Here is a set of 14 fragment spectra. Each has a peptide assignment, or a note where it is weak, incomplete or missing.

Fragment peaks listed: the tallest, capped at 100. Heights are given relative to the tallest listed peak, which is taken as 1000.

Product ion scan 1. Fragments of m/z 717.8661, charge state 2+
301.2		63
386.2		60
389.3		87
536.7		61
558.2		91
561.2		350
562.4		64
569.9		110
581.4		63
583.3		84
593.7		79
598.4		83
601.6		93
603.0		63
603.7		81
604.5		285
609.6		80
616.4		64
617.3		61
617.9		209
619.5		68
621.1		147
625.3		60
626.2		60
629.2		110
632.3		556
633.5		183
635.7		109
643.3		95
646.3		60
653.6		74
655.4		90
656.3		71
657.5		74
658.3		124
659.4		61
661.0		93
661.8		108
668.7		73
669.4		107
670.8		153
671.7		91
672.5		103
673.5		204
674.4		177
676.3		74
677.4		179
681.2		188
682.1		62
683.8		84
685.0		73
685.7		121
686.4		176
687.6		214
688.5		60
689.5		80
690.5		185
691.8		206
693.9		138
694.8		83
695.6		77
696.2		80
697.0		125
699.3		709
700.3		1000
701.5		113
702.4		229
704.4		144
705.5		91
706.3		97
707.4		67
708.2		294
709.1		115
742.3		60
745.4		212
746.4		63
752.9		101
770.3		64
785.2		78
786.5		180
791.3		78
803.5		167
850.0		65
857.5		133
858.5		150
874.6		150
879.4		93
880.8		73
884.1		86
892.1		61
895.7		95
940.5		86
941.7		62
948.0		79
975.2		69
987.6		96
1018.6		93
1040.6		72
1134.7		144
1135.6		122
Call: NSVM(ox)ELIAN(deam)GTLR - 90%
Monoisotopic mass: 1433.7184 Da | Source protein: Exportin-5 (Xpo5, Q924C1) | Residues: 92-104
Identified fragments: 389.3: y_3+, 561.2: y_5+, 632.3: y_6+, 745.4: y_7+, 858.5: y_8+, 987.6: y_9+, 1134.7: y_10+, 661.0: y_12++, 301.2: b_3+, 690.5: b_6+, 803.5: b_7+, 874.6: b_8+, 746.4: y_7+ M+1, 1135.6: y_10+ M+1

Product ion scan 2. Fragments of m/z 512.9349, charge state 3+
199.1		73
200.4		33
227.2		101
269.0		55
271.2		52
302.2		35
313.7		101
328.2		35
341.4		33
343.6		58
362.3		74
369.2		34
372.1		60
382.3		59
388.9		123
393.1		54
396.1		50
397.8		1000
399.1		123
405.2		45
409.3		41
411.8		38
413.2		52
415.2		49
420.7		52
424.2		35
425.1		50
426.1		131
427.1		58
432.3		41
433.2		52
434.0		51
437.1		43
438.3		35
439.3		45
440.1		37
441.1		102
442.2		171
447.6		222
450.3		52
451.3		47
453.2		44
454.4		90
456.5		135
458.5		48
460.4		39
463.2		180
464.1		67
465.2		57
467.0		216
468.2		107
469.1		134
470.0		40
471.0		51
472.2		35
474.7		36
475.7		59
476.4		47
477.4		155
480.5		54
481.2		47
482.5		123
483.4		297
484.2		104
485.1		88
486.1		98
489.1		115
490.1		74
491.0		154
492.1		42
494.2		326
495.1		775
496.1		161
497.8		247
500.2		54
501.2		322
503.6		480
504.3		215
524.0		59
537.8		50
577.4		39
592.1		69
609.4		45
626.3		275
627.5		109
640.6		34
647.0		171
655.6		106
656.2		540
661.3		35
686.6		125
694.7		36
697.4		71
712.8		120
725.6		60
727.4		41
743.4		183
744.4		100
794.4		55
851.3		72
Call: LLKTDN(deam)GPAYTSQK - 90%
Monoisotopic mass: 1535.7831 Da
Identified fragments: 362.3: y_3+, 463.2: y_4+, 626.3: y_5+, 313.7: y_5++, 697.4: y_6+, 794.4: y_7+, 397.8: y_7++, 426.1: y_8++, 656.2: y_12++, 712.8: y_13++, 227.2: b_2+, 686.6: b_6+, 743.4: b_7+, 456.5: b_9++ or b_4+, 464.1: y_4+ M+1, 744.4: b_7+ M+1

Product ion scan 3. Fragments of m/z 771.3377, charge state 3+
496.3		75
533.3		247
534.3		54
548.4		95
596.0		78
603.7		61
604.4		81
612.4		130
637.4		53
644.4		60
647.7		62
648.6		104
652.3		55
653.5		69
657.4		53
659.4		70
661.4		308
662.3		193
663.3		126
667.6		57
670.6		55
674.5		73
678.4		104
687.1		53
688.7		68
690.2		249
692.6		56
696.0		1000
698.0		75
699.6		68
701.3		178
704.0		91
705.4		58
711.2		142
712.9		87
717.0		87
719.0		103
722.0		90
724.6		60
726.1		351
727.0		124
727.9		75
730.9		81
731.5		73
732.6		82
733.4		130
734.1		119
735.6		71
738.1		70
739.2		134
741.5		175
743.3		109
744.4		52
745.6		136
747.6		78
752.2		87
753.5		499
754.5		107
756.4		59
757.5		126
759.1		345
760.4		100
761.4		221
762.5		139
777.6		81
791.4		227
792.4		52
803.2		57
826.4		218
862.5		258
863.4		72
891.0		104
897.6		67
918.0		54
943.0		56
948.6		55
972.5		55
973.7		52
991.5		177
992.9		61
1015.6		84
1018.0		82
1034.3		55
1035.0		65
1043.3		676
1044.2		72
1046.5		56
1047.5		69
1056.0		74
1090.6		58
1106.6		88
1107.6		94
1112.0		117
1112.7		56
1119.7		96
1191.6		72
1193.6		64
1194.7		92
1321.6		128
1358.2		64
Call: LNPH(cam)KDNDGASDEAEEGGSQGK - 40% / (cam)-LNPHKDNDGASDEAEEGGSQGK - 15%
The doubt is over which residue is modified.
Identified fragments, taking the likeliest candidate: 533.3: y_6+, 791.4: y_8+, 862.5: y_9+, 1106.6: y_11+, 1193.6: y_12+, 719.0: y_15++, 897.6: y_18++, 1043.3: y_20++, 696.0: y_20+++, 1119.7: b_10+, 726.1: b_13++, 761.4: b_14++, 661.4: y_14++ or b_12++, 991.5: b_8+ or y_10+, 1321.6: y_14+ or b_12+, 534.3: y_6+ M+1, 792.4: y_8+ M+1, 863.4: y_9+ M+1

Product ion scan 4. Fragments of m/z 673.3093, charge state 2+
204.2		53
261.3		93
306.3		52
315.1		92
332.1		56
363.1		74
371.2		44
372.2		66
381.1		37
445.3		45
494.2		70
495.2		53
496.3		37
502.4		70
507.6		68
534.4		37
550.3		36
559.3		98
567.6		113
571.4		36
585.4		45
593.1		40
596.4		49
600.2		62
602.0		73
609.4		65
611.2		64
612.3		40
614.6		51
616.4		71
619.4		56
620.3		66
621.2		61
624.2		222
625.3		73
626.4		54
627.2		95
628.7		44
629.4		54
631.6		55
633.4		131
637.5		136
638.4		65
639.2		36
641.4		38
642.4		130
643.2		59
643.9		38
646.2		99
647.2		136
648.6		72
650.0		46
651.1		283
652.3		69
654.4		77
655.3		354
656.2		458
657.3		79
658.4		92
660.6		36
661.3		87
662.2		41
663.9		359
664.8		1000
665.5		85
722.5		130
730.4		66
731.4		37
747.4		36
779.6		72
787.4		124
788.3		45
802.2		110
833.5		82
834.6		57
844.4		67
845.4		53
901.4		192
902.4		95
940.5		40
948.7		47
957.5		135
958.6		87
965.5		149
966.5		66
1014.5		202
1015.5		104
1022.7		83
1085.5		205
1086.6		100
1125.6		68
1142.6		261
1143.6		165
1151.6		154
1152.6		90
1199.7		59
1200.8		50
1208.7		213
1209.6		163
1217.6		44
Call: HGE(cam)NEYNLQGK - 40% / (cam)-HGENEYNLQGK - 20% / H(cam)GENEYNLQGK - 10%
The doubt is over which residue is modified.
Identified fragments, taking the likeliest candidate: 204.2: y_2+, 445.3: y_4+, 559.3: y_5+, 722.5: y_6+, 965.5: y_8+, 1151.6: y_9+, 1208.7: y_10+, 624.2: b_5+, 787.4: b_6+, 901.4: b_7+, 1014.5: b_8+, 1142.6: b_9+, 1199.7: b_10+, 833.5: y_7-H2O+, 363.1: b_3-H2O+, 1125.6: b_9-NH3+, 664.8: precursor-H2O++, 625.3: b_5+ M+1, 788.3: b_6+ M+1, 902.4: b_7+ M+1, 966.5: y_8+ M+1, 1015.5: b_8+ M+1, 1143.6: b_9+ M+1, 1152.6: y_9+ M+1, 1200.8: b_10+ M+1, 1209.6: y_10+ M+1

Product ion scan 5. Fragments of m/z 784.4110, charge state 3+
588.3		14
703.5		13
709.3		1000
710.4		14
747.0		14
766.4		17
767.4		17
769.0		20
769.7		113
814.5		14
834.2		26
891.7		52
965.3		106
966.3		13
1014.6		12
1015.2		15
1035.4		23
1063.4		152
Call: ILPVFDEPPNPTNVE(cam)ESLKR - 15% / ILPVFDEPPNPTNVEE(cam)SLKR - 15% / ILPVFDEPPNPTNVEESLK(cam)R - 5%
The doubt is over which residue is modified.
Identified fragments, taking the likeliest candidate: 769.7: y_13++, 834.2: y_14++, 891.7: y_15++, 965.3: y_16++, 1063.4: y_18++, 709.3: y_18+++ or b_13-H2O++

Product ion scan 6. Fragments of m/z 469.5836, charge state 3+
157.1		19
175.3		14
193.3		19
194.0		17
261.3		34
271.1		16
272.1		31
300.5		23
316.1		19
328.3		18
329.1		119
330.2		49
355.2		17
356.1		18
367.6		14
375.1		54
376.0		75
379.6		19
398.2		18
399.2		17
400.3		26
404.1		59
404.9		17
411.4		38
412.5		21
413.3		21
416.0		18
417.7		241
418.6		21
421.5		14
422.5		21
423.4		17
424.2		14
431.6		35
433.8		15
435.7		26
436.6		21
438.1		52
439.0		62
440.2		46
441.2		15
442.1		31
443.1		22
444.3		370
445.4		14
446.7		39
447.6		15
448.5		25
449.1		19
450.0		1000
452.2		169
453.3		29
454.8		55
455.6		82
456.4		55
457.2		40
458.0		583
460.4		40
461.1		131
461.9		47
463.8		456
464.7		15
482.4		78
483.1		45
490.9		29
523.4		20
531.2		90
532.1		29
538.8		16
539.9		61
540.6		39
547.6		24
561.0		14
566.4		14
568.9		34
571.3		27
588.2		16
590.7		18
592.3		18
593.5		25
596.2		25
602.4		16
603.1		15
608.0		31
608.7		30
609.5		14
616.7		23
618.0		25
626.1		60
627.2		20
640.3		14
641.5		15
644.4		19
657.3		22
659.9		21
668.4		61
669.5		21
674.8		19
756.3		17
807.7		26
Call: RD(cam)DRGPPQRPR - 30% / (cam)-RDDRGPPQRPR - 25%
The doubt is over which residue is modified.
Identified fragments, taking the likeliest candidate: 272.1: y_2+, 444.3: b_3+, 657.3: b_5+, 329.1: b_2+ or b_5++, 531.2: y_9-H2O++ or y_9-NH3++, 463.8: precursor-H2O+++, 445.4: b_3+ M+1

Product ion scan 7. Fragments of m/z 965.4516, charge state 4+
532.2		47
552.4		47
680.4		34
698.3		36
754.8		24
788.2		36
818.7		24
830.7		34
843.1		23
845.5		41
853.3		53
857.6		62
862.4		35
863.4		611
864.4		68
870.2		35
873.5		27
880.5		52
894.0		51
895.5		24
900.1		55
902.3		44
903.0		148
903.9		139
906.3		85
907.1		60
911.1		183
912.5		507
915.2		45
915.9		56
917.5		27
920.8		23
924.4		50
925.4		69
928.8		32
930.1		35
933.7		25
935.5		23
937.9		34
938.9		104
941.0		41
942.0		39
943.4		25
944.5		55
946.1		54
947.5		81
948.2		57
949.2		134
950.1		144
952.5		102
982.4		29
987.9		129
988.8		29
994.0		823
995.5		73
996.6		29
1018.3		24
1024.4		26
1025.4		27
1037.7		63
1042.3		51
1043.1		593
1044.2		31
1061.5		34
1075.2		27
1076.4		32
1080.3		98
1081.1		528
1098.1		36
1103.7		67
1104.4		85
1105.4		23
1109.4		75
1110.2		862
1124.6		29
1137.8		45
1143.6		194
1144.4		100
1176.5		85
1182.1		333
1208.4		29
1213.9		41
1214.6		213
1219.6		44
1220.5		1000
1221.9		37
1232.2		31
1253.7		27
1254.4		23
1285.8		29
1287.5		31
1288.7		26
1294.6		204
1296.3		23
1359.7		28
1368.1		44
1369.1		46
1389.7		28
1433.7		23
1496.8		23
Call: SIDDTSNFDEFPESDILKPTVTTSSHPETDYKNK with an M+1 precursor - 95%
Monoisotopic mass: 3856.7803 Da | Source protein: Serine/threonine-protein kinase 38 (Stk38, Q91VJ4) | Residues: 403-436
Identified fragments: 552.4: y_4+, 903.0: y_16++, 1080.3: y_19++, 1294.6: y_23++, 912.5: y_24+++, 994.0: y_26+++, 1143.6: y_30+++, 532.2: b_5+, 995.5: b_9+, 1124.6: b_10+, 1176.5: b_21++, 863.4: y_23+++ or b_8-NH3+, 996.6: b_9+ M+1

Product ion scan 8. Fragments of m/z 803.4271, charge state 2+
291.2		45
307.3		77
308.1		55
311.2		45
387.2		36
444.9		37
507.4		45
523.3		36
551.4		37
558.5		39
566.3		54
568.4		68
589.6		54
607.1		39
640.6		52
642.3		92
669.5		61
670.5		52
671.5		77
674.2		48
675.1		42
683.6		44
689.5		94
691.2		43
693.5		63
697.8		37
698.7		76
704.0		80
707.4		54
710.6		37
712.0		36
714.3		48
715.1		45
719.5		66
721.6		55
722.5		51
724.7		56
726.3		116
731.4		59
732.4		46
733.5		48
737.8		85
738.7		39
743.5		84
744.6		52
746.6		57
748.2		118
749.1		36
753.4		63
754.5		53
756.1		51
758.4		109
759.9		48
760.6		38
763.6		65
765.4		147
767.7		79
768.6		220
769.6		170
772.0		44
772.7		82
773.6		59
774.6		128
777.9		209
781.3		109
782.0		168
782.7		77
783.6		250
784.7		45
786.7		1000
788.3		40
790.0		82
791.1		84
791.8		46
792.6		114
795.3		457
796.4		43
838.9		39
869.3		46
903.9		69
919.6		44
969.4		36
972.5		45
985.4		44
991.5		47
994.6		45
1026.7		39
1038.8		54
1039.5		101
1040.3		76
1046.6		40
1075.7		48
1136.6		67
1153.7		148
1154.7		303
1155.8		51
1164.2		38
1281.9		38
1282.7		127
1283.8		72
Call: NPLKN(deam)GIVVYTDGSK - 95%
Monoisotopic mass: 1604.8410 Da
Identified fragments: 291.2: y_3+, 1153.7: y_11+, 568.4: b_5+, 551.4: b_5-NH3+, 919.6: b_9-NH3+, 795.3: precursor-NH3++

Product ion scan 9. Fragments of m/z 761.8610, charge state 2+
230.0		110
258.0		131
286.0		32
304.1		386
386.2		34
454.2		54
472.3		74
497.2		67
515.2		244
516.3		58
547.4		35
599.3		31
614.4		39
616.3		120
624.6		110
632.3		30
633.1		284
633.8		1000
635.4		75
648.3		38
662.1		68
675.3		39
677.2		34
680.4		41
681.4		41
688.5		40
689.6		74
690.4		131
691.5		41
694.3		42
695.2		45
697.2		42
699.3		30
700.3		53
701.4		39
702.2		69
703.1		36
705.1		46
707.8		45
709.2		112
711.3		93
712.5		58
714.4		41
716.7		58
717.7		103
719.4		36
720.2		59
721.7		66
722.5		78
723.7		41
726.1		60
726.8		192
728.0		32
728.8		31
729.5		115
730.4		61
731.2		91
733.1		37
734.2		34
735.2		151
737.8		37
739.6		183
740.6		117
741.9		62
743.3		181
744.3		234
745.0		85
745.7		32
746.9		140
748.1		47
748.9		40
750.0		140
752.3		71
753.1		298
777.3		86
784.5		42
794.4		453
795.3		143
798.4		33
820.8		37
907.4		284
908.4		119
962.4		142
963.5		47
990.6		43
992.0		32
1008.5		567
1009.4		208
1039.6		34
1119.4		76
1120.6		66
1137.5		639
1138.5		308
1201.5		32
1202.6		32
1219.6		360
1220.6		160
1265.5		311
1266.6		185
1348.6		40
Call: (cam)-SIKETIC(cam)SQDER - 85%
Monoisotopic mass: 1521.7093 Da | Source protein: Coronin-1C (Coro1c, Q9WUM4) | Residues: 450-461
Identified fragments: 304.1: y_2+, 794.4: y_6+, 907.4: y_7+, 454.2: y_7++, 1008.5: y_8+, 1137.5: y_9+, 1265.5: y_10+, 633.8: y_10++, 258.0: b_2+, 386.2: b_3+, 515.2: b_4+, 616.3: b_5+, 729.5: b_6+, 1219.6: b_10+, 1348.6: b_11+, 777.3: y_6-NH3+, 1119.4: y_9-H2O+, 497.2: b_4-H2O+, 599.3: b_5-NH3+, 1201.5: b_10-H2O+, 1202.6: b_10-NH3+, 753.1: precursor-H2O++, 516.3: b_4+ M+1, 730.4: b_6+ M+1, 795.3: y_6+ M+1, 908.4: y_7+ M+1, 1009.4: y_8+ M+1, 1120.6: y_9-H2O+ M+1, 1138.5: y_9+ M+1, 1220.6: b_10+ M+1, 1266.6: y_10+ M+1

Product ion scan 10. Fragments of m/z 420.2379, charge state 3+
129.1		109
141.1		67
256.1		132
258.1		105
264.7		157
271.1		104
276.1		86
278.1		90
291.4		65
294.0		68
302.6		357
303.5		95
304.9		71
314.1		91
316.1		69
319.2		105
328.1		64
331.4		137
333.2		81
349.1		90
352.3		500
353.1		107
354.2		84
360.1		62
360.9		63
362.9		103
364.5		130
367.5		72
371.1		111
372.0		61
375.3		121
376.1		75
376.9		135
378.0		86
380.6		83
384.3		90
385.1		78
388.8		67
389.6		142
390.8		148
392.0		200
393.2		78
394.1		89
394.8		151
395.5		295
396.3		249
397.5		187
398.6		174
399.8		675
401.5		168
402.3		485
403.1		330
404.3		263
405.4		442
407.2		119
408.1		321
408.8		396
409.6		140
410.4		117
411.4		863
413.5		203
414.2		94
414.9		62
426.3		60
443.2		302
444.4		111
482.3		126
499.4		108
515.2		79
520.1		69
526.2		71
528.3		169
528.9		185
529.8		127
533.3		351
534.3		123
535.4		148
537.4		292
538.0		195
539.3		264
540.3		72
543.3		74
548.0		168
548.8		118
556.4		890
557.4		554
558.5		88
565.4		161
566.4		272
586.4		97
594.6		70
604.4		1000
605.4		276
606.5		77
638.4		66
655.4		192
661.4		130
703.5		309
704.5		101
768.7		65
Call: (cam)-KQEIVAEKEK - 50% / K(cam)QEIVAEKEK - 20% / KQE(cam)IVAEKEK - 5%
The doubt is over which residue is modified.
Identified fragments, taking the likeliest candidate: 276.1: y_2+, 404.3: y_3+, 533.3: y_4+, 604.4: y_5+, 302.6: y_5++, 703.5: y_6+, 352.3: y_6++, 408.8: y_7++, 537.4: y_9++, 443.2: b_3+, 556.4: b_4+, 655.4: b_5+, 129.1: y_1-H2O+, 258.1: y_2-H2O+, 426.3: b_3-NH3+, 539.3: b_4-NH3+, 638.4: b_5-NH3+, 444.4: b_3+ M+1, 534.3: y_4+ M+1, 540.3: b_4-NH3+ M+1, 605.4: y_5+ M+1, 704.5: y_6+ M+1

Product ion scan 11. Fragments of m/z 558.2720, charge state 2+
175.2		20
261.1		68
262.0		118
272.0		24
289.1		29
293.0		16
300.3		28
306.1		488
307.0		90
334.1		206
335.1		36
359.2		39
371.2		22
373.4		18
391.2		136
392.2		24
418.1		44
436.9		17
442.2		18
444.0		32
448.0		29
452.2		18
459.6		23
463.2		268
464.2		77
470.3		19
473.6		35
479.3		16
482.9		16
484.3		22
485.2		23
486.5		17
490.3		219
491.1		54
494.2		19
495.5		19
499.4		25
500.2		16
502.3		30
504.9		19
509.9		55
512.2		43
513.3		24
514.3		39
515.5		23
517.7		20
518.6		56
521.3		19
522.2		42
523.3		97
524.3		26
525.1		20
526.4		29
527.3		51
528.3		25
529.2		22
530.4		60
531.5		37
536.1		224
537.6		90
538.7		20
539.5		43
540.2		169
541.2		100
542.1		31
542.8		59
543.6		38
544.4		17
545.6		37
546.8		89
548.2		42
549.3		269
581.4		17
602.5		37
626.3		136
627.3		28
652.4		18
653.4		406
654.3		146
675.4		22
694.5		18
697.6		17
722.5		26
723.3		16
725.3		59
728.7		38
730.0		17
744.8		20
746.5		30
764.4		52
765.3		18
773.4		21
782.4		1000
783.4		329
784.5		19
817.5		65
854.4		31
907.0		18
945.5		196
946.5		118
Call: (cam)-IYEYVESR - 90%
Monoisotopic mass: 1114.5295 Da | Source protein: U4/U6 small nuclear ribonucleoprotein Prp31 (Prpf31, Q8CCF0) | Residues: 204-211
Identified fragments: 175.2: y_1+, 262.0: y_2+, 391.2: y_3+, 490.3: y_4+, 653.4: y_5+, 782.4: y_6+, 945.5: y_7+, 334.1: b_2+, 463.2: b_3+, 626.3: b_4+, 725.3: b_5+, 854.4: b_6+, 764.4: y_6-H2O+, 306.1: a_2+, 549.3: precursor-H2O++, 392.2: y_3+ M+1, 464.2: b_3+ M+1, 491.1: y_4+ M+1, 627.3: b_4+ M+1, 654.3: y_5+ M+1, 765.3: y_6-H2O+ M+1, 783.4: y_6+ M+1, 946.5: y_7+ M+1

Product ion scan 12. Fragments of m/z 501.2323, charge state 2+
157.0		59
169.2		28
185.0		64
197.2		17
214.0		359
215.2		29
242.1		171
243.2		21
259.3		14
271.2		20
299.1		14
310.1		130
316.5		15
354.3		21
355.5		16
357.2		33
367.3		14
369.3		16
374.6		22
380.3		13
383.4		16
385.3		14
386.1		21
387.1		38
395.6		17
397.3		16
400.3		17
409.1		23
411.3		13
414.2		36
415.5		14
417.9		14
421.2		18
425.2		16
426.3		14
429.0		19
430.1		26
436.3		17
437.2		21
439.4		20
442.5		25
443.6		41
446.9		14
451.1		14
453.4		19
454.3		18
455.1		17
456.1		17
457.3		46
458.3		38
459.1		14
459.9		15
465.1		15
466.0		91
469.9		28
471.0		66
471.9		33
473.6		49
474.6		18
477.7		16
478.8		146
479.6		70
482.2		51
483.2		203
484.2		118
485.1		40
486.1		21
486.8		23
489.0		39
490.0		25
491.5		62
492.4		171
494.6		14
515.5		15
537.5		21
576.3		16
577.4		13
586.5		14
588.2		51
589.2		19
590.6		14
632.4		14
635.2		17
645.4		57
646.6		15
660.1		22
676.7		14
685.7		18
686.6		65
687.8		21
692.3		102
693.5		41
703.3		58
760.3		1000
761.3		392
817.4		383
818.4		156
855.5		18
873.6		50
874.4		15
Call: (cam)-ALGDYDYK - 70%
Identified fragments: 310.1: y_2+, 588.2: y_4+, 703.3: y_5+, 760.3: y_6+, 242.1: b_2+, 414.2: b_4+, 692.3: b_6+, 214.0: a_2+, 492.4: precursor-H2O++, 589.2: y_4+ M+1, 693.5: b_6+ M+1, 761.3: y_6+ M+1

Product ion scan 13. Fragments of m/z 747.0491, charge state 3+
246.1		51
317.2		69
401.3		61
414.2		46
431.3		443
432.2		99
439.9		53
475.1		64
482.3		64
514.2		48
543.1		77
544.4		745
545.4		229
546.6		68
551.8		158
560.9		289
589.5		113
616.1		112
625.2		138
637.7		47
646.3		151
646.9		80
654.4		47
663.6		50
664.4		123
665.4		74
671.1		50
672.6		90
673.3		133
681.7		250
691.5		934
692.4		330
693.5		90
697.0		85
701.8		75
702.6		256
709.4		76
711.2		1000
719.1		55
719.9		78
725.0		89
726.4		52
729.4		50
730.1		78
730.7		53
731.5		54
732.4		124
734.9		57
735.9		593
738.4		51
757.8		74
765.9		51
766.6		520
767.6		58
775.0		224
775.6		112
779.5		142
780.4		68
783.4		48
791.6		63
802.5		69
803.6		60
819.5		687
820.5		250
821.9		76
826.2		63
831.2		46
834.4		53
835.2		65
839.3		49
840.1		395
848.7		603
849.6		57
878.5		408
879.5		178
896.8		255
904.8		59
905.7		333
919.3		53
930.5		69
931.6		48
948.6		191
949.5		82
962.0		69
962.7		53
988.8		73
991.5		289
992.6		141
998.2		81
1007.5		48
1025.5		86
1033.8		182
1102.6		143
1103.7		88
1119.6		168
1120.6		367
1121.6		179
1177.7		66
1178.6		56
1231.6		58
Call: unknown

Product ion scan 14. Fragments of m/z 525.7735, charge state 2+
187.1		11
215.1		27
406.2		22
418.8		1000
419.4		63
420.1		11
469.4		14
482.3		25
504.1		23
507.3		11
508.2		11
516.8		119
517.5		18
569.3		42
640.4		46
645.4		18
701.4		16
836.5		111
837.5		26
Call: LTPVAYGC(pam)R - 70%
Identified fragments: 406.2: y_3+, 569.3: y_4+, 640.4: y_5+, 836.5: y_7+, 418.8: y_7++, 215.1: b_2+, 482.3: b_5+, 645.4: b_6+, 516.8: precursor-H2O++, 837.5: y_7+ M+1

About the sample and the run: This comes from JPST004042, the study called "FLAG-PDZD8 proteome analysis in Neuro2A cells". The sample material stems from Mus musculus. Proteins were subjected to digestion with trypsin. Instrument: LTQ Orbitrap. Low-resolution MS/MS; allow 0.5 m/z on fragment masses.